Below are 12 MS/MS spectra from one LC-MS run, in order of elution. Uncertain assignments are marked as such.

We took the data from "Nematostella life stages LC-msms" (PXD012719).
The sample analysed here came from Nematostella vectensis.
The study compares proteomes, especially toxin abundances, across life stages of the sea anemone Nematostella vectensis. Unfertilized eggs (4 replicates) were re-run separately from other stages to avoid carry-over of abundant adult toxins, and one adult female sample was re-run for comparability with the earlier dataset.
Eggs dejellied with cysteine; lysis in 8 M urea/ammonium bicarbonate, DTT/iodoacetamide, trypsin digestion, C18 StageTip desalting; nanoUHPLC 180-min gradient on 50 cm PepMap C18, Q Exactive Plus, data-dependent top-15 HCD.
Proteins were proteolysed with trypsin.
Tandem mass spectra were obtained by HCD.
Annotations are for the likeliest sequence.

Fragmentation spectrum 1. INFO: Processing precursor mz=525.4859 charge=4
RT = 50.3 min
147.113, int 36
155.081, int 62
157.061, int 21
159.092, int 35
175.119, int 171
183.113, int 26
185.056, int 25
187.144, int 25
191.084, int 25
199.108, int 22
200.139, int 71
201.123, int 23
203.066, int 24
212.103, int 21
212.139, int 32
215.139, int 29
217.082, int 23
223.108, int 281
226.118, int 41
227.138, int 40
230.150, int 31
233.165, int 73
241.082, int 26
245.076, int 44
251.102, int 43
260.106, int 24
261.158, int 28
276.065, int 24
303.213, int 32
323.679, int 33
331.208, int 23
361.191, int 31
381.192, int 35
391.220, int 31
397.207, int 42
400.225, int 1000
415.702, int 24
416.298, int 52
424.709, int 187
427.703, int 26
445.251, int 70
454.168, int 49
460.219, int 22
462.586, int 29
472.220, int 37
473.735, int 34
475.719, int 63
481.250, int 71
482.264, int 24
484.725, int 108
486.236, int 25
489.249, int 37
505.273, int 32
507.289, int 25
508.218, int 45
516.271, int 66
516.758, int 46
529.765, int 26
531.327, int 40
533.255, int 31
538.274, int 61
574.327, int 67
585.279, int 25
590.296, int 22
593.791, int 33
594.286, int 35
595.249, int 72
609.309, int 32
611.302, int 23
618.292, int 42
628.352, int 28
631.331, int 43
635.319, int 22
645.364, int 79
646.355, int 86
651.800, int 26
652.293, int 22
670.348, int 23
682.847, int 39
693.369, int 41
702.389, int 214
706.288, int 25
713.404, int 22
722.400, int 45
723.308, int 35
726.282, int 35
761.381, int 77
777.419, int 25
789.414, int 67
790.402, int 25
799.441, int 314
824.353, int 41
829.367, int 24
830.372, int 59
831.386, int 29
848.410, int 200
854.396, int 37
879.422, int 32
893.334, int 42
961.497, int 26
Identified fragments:
m/z 175.119: y1 +R
m/z 303.213: y2 +K
m/z 416.298: y3 +L
m/z 531.327: y4 +D
m/z 646.355: y5 +D
m/z 323.679: y5^2
m/z 761.381: y6 +D
m/z 381.192: y6^2
m/z 848.410: y7 +S
m/z 424.709: y7^2
m/z 961.497: y8 +L
m/z 481.250: y8^2
m/z 538.274: y9^2 +N
m/z 230.150: b2 +KT
m/z 361.191: b3 +M
m/z 489.249: b4 +Q
m/z 618.292: b5 +E
m/z 200.139: y3-NH3^2
m/z 831.386: y7-NH3
m/z 415.702: y7-H2O^2
m/z 529.765: y9-NH3^2
m/z 593.791: y10-H2O^2
m/z 594.286: y10-NH3^2
m/z 651.800: y11-NH3^2
m/z 212.139: b2-H2O
m/z 472.220: b4-NH3
m/z 590.296: a5
Peptide: KTMQEC[+57.0215]DENLSDDDLKR selected as M+2 - secure

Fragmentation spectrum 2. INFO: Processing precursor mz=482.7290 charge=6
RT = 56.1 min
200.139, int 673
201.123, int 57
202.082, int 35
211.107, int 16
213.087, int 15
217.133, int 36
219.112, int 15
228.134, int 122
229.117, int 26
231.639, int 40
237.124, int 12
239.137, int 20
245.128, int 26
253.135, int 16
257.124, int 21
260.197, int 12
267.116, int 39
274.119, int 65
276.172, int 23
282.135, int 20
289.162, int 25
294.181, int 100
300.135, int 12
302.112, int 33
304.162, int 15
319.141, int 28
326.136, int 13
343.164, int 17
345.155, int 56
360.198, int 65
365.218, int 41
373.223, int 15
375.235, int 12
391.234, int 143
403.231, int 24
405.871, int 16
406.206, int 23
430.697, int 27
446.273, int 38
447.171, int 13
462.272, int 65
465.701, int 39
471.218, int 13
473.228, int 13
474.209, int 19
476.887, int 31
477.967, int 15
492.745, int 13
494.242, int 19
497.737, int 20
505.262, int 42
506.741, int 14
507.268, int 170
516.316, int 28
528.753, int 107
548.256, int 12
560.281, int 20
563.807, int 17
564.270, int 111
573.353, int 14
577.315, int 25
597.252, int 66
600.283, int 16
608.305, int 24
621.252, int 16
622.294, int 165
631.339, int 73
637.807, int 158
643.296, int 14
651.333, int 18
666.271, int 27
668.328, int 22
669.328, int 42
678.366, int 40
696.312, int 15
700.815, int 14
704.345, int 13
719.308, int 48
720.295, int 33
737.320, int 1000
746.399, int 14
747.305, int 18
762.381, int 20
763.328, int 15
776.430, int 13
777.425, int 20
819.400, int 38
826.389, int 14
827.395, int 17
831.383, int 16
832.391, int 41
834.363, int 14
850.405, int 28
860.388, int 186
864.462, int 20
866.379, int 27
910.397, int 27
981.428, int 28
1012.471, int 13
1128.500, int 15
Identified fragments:
m/z 507.268: y4
m/z 622.294: y5 +D
m/z 737.320: y6 +D
m/z 850.405: y7 +L
m/z 981.428: y8 +M
m/z 560.281: b5
m/z 528.753: b9^2
m/z 245.128: y2-H2O
m/z 719.308: y6-H2O
m/z 720.295: y6-NH3
m/z 832.391: y7-H2O
m/z 704.345: b13-H2O^2
m/z 1012.471: b18-H2O^2
m/z 360.198: internal VYP
Peptide: LAYPDHVYPPGSQPPQYMLDDMISR[+0.9840] - outside chance

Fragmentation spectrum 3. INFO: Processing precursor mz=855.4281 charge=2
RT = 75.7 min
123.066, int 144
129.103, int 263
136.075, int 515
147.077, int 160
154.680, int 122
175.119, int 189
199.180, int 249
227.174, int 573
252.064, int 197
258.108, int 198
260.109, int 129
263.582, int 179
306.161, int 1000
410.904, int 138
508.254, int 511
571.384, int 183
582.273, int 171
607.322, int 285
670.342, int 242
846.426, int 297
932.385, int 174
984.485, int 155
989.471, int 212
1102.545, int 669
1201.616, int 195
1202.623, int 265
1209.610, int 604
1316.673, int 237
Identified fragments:
m/z 175.119: y1 +R
m/z 306.161: y2 +M
m/z 989.471: y8
m/z 1102.545: y9 +I
m/z 1201.616: y10 +V
m/z 258.108: b2 +EQ
m/z 508.254: b4 +LH
m/z 607.322: b5 +V
m/z 846.426: p-NH3^2
m/z 1202.623: y10 M+1
Peptide: EQLHVIFNVAHDMR selected as M+1 - probable

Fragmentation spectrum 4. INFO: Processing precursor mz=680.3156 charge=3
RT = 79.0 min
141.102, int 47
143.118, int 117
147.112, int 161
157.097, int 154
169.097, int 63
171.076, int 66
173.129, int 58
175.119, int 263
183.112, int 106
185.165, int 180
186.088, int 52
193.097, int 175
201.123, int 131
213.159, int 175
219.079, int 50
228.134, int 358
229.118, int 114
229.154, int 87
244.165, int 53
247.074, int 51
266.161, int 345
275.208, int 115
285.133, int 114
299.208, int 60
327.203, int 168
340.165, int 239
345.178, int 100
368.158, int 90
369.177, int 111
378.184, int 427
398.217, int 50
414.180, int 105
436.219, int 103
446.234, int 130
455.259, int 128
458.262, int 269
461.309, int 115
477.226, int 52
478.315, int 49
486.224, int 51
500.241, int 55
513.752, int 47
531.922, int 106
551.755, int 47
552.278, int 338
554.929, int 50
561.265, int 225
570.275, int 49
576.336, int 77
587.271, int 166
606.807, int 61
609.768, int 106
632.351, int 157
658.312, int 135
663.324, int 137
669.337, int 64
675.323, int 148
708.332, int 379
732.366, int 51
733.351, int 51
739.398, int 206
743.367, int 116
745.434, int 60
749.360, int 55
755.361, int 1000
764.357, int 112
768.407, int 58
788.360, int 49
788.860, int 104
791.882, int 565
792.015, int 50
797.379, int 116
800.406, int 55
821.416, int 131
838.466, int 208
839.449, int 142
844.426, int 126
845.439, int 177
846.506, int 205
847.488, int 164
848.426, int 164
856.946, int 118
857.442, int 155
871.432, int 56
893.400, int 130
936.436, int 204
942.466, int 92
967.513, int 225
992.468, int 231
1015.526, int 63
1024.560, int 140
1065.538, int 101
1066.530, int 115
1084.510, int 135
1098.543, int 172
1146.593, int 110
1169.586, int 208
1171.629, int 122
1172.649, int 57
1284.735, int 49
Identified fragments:
m/z 175.119: y1 +R
m/z 446.234: y4 +AAE
m/z 561.265: y5 +D
m/z 708.332: y6 +F
m/z 821.416: y7 +I
m/z 936.436: y8 +D
m/z 486.224: b9^2
m/z 551.755: b10^2 +M
m/z 477.226: b9-H2O^2
Peptide: TKHFPSGDTMDIFDAAER selected as M+1 - probable

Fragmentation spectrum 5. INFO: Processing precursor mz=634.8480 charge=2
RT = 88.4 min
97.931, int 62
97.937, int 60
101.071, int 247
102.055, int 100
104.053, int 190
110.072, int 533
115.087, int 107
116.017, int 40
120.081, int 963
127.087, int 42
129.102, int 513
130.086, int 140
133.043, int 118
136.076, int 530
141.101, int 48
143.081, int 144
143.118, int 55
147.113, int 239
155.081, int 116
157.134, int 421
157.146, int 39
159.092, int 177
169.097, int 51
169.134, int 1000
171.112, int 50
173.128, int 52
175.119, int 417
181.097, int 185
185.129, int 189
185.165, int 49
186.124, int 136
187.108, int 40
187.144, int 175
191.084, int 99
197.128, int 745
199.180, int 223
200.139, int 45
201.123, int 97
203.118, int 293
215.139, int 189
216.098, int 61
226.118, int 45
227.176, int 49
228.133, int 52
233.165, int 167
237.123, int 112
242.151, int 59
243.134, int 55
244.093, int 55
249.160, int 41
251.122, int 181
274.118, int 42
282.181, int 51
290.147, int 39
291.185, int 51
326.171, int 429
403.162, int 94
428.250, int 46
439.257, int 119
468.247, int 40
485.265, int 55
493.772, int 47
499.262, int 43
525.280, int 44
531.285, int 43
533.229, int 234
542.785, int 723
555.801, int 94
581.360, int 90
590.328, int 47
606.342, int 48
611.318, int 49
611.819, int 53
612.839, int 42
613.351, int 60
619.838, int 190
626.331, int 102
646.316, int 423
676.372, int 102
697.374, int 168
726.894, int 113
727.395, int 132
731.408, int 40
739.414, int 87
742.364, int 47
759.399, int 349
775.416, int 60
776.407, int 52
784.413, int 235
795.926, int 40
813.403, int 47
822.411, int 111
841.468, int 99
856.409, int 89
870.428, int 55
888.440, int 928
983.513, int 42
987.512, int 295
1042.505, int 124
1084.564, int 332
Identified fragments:
m/z 290.147: y2 +RD
m/z 533.229: y4 +NE
m/z 646.316: y5 +L
m/z 759.399: y6 +I
m/z 888.440: y7 +E
m/z 987.512: y8 +V
m/z 1084.564: y9 +P
m/z 542.785: y9^2
m/z 185.129: b2 +AL
m/z 282.181: b3 +P
m/z 870.428: y7-H2O
m/z 157.134: a2
m/z 626.331: p-NH3^2
m/z 326.171: internal PVE
m/z 439.257: internal LPVE
m/z 102.055: Imm-E
Peptide: ALPVEILNERD - secure

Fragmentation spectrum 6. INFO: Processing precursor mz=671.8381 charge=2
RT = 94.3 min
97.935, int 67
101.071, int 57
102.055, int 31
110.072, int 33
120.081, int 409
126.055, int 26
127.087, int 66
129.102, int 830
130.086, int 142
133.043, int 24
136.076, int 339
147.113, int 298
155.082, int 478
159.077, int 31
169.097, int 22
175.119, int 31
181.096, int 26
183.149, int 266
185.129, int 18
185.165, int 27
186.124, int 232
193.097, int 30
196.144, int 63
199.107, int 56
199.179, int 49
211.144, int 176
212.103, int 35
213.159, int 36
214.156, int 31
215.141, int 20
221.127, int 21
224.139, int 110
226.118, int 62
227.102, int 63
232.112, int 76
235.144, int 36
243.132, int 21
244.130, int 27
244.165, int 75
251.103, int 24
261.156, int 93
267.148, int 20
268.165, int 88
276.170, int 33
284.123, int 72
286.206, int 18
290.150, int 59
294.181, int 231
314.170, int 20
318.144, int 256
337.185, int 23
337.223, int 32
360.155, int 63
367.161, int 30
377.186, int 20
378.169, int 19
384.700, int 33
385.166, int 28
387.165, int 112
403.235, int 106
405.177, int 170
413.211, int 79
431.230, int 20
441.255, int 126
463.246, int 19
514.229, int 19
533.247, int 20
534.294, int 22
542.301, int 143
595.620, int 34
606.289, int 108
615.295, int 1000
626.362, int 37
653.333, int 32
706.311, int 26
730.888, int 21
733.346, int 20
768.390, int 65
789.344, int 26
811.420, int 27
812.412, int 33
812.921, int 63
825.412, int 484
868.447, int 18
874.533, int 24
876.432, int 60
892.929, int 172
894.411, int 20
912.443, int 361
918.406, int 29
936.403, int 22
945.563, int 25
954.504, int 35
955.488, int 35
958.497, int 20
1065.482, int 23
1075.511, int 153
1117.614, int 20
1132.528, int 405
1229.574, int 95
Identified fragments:
m/z 147.113: y1 +K
m/z 294.181: y2 +F
m/z 441.255: y3 +F
m/z 542.301: y4 +T
m/z 825.412: y6 +PE[+57.0215]
m/z 413.211: y6^2
m/z 912.443: y7 +S
m/z 1075.511: y8 +Y
m/z 1132.528: y9 +G
m/z 1229.574: y10 +P
m/z 615.295: y10^2
m/z 211.144: b2 +LP
m/z 268.165: b3 +G
m/z 431.230: b4 +Y
m/z 129.102: y1-H2O
m/z 130.086: y1-NH3
m/z 276.170: y2-H2O
m/z 606.289: y10-H2O^2
m/z 183.149: a2
m/z 403.235: a4
m/z 127.087: internal PG-CO
m/z 155.082: internal PG
m/z 251.103: internal YS
m/z 284.123: internal PE[+57.0215]
m/z 318.144: internal PGY
m/z 405.177: internal PGYS
m/z 120.081: Imm-F
m/z 136.076: Imm-Y
Peptide: LPGYSPE[+57.0215]TFFK - favoured

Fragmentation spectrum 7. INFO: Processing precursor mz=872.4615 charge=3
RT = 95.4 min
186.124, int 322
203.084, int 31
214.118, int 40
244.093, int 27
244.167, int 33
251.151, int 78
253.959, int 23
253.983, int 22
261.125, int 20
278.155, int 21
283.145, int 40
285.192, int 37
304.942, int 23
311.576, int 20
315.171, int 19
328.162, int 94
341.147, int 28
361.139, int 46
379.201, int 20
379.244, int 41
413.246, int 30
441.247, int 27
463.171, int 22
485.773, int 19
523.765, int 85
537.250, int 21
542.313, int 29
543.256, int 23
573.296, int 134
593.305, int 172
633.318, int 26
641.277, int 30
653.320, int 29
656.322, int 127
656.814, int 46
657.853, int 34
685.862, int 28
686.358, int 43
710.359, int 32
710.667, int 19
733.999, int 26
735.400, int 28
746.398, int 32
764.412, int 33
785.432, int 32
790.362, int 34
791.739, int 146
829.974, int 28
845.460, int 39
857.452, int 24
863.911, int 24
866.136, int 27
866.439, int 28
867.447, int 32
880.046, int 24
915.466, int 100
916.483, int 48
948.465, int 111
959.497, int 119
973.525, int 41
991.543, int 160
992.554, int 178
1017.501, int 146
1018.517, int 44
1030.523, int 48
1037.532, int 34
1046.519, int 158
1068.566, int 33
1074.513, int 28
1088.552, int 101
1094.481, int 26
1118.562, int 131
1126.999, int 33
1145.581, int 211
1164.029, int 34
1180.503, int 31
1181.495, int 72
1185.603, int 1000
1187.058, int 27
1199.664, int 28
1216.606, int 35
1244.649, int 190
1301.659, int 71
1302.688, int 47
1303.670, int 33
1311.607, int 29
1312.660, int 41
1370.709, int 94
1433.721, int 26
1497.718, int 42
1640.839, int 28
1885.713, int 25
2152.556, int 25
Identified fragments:
m/z 633.318: y5
m/z 746.398: y6 +I
m/z 845.460: y7 +V
m/z 1017.501: y9 +GD
m/z 1088.552: y10 +A
m/z 1185.603: y11 +P
m/z 593.305: y11^2
m/z 1370.709: y13 +GK
m/z 685.862: y13^2
m/z 735.400: y14^2 +V
m/z 1118.562: y20^2
m/z 379.244: b3 +KLH
m/z 542.313: b4 +Y
m/z 915.466: b7 +EIM
m/z 1046.519: b8 +M
m/z 523.765: b8^2
m/z 1145.581: b9 +V
m/z 573.296: b9^2
m/z 1244.649: b10 +V
m/z 1301.659: b11 +G
m/z 991.543: b18^2
m/z 1018.517: a8
m/z 866.136: p-H2O^3
m/z 866.439: p-NH3^3
m/z 186.124: internal GK
m/z 244.093: internal AGD
m/z 251.151: internal LH
m/z 285.192: internal VGK
m/z 341.147: internal PAGD
m/z 543.256: internal LHYE
m/z 686.358: y13^2 M+1
Peptide: KLHYEIMMVVGKPAGDVIC[+57.0215]QVAR selected as M+1 - secure

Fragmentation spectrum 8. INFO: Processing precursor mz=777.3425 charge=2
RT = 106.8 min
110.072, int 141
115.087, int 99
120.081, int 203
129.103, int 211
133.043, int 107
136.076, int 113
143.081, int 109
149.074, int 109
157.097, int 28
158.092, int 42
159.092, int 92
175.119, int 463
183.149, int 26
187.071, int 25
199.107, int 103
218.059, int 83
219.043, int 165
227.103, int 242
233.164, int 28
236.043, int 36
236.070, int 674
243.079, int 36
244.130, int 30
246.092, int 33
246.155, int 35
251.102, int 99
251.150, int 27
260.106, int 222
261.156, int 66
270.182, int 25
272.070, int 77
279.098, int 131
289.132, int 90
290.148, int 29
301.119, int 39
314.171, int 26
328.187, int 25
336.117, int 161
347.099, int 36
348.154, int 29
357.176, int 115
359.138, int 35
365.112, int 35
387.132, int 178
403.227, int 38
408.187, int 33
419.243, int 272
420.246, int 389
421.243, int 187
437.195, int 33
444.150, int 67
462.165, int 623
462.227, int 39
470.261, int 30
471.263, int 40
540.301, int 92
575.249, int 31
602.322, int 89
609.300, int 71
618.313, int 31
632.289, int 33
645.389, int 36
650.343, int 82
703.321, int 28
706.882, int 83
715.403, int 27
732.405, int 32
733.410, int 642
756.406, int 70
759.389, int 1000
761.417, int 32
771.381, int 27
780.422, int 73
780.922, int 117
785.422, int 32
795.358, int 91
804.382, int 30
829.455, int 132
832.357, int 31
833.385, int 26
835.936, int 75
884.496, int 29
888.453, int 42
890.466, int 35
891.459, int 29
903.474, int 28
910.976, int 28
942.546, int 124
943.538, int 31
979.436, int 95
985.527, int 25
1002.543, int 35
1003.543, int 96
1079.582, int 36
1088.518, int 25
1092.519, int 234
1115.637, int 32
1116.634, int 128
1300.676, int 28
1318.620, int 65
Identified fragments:
m/z 236.070: y2 +C[+57.0215]G
m/z 365.112: y3 +E
m/z 462.165: y4 +P
m/z 575.249: y5 +L
m/z 632.289: b5
m/z 703.321: b6 +A
m/z 979.436: b8 +EF
m/z 1092.519: b9 +L
m/z 1318.620: b11 +PE
m/z 218.059: y2-H2O
m/z 347.099: y3-H2O
m/z 444.150: y4-H2O
m/z 348.154: internal AEF
m/z 387.132: internal PEC[+57.0215]
m/z 120.081: Imm-F
m/z 133.043: Imm-C(cam)
m/z 159.092: Imm-W
Peptide: MKGEWAEFLPEC[+57.0215]G - secure

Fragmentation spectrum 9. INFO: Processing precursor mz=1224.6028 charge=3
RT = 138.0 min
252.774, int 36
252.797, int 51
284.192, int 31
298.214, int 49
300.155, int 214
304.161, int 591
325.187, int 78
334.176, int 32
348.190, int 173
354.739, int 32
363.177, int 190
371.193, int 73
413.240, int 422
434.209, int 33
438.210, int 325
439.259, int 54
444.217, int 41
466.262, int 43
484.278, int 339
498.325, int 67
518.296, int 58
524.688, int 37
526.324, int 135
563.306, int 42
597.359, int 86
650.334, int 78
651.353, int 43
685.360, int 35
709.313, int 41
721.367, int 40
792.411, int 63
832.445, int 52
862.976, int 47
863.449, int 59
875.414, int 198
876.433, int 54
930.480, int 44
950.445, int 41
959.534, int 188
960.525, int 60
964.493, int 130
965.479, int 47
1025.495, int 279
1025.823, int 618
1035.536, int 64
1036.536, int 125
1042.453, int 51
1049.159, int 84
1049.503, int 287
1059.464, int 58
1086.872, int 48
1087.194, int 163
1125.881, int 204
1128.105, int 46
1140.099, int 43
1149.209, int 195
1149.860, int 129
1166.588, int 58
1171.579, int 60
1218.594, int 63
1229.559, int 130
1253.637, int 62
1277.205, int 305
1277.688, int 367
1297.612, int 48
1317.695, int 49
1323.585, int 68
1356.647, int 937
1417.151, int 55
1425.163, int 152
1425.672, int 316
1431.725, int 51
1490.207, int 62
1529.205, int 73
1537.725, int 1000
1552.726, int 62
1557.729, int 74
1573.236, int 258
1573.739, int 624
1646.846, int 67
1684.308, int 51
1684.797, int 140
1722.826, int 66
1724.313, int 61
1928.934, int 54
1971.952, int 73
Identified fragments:
m/z 304.161: y2 +ER
m/z 875.414: y6
m/z 438.210: y6^2
m/z 709.313: y10^2
m/z 1042.453: y15^2
m/z 1356.647: y21^2
m/z 1425.163: y22^2 +H
m/z 1537.725: y24^2 +PQ
m/z 1573.236: y25^2 +A
m/z 1722.826: y28^2 +ADI
m/z 298.214: b3 +LIA
m/z 413.240: b4 +D
m/z 526.324: b5 +I
m/z 597.359: b6 +A
m/z 959.534: b9 +PQH
m/z 1684.308: b28^2
m/z 1529.205: y24-NH3^2
m/z 498.325: a5
m/z 1218.594: p-NH3^3
m/z 300.155: internal IAD
m/z 348.190: internal TVF
m/z 363.177: internal PQH
m/z 371.193: internal ADIA
m/z 1425.672: y22^2 M+1
m/z 1573.739: y25^2 M+1
m/z 1684.797: b28^2 M+1
Peptide: LIADIAPQHPFAITVFENYLYYTDWNRDER selected as M+1 - probable

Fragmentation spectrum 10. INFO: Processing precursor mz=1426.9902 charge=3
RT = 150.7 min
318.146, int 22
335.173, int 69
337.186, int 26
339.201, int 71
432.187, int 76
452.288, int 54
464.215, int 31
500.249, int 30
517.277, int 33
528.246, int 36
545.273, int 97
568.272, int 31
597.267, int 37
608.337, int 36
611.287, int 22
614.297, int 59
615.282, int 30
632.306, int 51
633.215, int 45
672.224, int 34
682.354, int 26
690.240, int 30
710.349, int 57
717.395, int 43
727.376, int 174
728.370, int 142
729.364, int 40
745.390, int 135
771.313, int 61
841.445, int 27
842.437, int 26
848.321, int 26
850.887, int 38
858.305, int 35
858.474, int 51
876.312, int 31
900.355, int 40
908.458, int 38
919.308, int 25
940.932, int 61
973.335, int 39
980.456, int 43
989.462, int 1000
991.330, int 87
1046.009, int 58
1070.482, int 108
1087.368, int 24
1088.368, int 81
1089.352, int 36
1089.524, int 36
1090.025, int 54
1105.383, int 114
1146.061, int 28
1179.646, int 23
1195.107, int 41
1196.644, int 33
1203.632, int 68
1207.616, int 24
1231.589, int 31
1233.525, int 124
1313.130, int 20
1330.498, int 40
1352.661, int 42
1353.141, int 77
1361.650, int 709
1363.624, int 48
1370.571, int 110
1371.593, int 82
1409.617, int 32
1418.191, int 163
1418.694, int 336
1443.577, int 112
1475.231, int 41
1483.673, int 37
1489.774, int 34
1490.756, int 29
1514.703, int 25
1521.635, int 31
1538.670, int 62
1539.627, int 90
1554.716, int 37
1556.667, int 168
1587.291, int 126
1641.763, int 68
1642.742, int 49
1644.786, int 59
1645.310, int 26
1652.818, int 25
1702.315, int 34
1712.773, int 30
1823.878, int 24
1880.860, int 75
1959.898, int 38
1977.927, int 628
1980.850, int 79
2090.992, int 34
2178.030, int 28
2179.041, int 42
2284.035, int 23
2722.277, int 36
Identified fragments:
m/z 335.173: y3 +GMK
m/z 464.215: y4 +E
m/z 611.287: y5 +F
m/z 771.313: y6 +C[+57.0215]
m/z 900.355: y7 +E
m/z 1233.525: y10 +YGL
m/z 1370.571: y11 +H
m/z 1483.673: y12 +L
m/z 1554.716: y13 +A
m/z 1712.773: y15 +AS
m/z 1880.860: y17 +PA
m/z 940.932: y17^2
m/z 1977.927: y18 +P
m/z 989.462: y18^2
m/z 2090.992: y19 +L
m/z 1046.009: y19^2
m/z 2178.030: y20 +S
m/z 1089.524: y20^2
m/z 1146.061: y21^2 +L
m/z 1231.589: y23^2 +GN
m/z 1313.130: y24^2 +Y
m/z 2722.277: y25 +P
m/z 1361.650: y25^2
m/z 1418.191: y26^2 +I
m/z 1587.291: y29^2 +PQI
m/z 633.215: b5
m/z 690.240: b6 +G
m/z 876.312: b7 +W
m/z 991.330: b8 +D
m/z 1105.383: b9 +N
m/z 1330.498: b11 +PQ
m/z 1443.577: b12 +I
m/z 1556.667: b13 +I
m/z 318.146: y3-NH3
m/z 1959.898: y18-H2O
m/z 980.456: y18-H2O^2
m/z 1352.661: y25-H2O^2
m/z 1353.141: y25-NH3^2
m/z 672.224: b6-H2O
m/z 858.305: b7-H2O
m/z 973.335: b8-H2O
m/z 1087.368: b9-H2O
m/z 1088.368: b9-NH3
m/z 1538.670: b13-H2O
m/z 1539.627: b13-NH3
m/z 2284.035: b20-NH3
m/z 1514.703: b28-NH3^2
m/z 848.321: a7
m/z 337.186: internal PPAA
m/z 339.201: internal PQI
m/z 432.187: internal PYGN
m/z 452.288: internal PQII
m/z 545.273: internal PYGNL
m/z 632.306: internal PYGNLS
m/z 1090.025: y20^2 M+1
m/z 1418.694: y26^2 M+1
m/z 2179.041: y20 M+1
Peptide: WSDEDGWDNPQIIPYGNLSLPPAASALHYGLEC[+57.0215]FEGMK selected as M+1 - secure

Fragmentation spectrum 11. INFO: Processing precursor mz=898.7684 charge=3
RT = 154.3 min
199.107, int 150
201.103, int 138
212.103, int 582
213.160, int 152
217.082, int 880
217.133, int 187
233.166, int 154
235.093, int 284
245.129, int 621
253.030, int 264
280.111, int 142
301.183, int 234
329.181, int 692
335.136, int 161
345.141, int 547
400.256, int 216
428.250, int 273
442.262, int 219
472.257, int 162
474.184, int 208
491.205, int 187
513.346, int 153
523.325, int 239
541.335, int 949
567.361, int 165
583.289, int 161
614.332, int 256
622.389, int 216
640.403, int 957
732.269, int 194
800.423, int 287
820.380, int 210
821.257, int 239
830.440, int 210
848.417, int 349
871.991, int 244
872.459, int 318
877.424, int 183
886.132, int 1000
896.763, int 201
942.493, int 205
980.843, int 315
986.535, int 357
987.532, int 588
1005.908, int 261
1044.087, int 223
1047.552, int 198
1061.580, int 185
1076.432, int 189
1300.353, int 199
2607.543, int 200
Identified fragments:
m/z 235.093: y2 +ES
m/z 491.205: y4 +QQ
m/z 848.417: y7 +PFI
m/z 329.181: b4
m/z 428.250: b5 +V
m/z 541.335: b6 +L
m/z 640.403: b7 +V
m/z 800.423: b8 +C[+57.0215]
m/z 217.082: y2-H2O
m/z 345.141: y3-H2O
m/z 474.184: y4-NH3
m/z 212.103: b3-H2O
m/z 523.325: b6-H2O
m/z 622.389: b7-H2O
m/z 400.256: a5
m/z 213.160: internal VL
m/z 217.133: internal PF-CO
m/z 245.129: internal PF
m/z 472.257: internal VLVC[+57.0215]
m/z 614.332: internal PFIQQ
Peptide: GTAVVLVC[+57.0215]PMDGM[+15.9949]EAIANPFIQQES selected as M+1 - uncertain; or GTAVVLVC[+57.0215]PM[+15.9949]DGMEAIANPFIQQES selected as M+1 - uncertain
Localization is not certain.

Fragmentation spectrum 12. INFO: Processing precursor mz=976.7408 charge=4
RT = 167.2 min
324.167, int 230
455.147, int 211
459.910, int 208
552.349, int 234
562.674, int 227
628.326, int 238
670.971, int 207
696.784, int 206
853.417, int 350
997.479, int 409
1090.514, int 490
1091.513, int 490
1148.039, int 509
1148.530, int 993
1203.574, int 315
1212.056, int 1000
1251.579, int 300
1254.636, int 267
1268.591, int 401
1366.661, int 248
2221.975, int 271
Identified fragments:
m/z 853.417: y15^2
m/z 997.479: y17^2 +C[+57.0215]Q
m/z 1090.514: y18^2 +W
m/z 1148.039: y19^2 +D
m/z 1212.056: y20^2 +Q
m/z 1268.591: y21^2 +L
m/z 1254.636: b12
m/z 1148.530: y19^2 M+1
Peptide: DIKPETVGTIAEILQDWC[+57.0215]QSC[+57.0215]DSILNSIDKQIGR selected as M+1 - uncertain